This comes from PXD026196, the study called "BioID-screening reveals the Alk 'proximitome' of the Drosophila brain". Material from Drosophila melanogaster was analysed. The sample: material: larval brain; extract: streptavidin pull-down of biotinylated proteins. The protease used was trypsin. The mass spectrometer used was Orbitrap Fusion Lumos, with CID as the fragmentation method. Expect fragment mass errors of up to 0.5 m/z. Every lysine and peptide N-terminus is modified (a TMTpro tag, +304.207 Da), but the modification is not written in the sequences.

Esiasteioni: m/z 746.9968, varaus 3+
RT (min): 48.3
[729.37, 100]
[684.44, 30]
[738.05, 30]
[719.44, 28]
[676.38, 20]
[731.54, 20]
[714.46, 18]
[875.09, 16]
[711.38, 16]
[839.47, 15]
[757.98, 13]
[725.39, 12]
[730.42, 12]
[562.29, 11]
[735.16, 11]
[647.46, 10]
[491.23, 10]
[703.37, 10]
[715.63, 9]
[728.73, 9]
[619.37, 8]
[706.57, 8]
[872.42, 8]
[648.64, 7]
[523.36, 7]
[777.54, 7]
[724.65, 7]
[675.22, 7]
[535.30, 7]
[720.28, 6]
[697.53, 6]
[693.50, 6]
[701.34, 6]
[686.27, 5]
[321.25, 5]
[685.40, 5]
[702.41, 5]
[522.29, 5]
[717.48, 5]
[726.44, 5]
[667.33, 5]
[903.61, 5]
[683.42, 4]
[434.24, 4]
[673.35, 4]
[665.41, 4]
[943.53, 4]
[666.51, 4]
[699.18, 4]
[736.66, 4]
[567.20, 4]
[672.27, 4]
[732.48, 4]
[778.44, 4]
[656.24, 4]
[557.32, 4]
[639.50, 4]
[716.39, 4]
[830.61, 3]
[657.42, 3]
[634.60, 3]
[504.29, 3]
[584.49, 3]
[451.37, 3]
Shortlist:
  ESSSDDDQQAFYAGGSDR (confidence 0.90)
Mods: only the fixed ones | Precursor error: +2.3 ppm | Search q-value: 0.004 | Measured neutral mass: 2237.969 Da | Residues the ladder does not order: E1-Q9, G14-R18
Labelled peaks:
  491.23 y5
  562.29 y6
  684.44 b10^2
  725.39 y7
  726.44 y7 M+1
  757.98 b11^2
  839.47 b12^2
  872.42 y8
  875.09 b13^2
  943.53 y9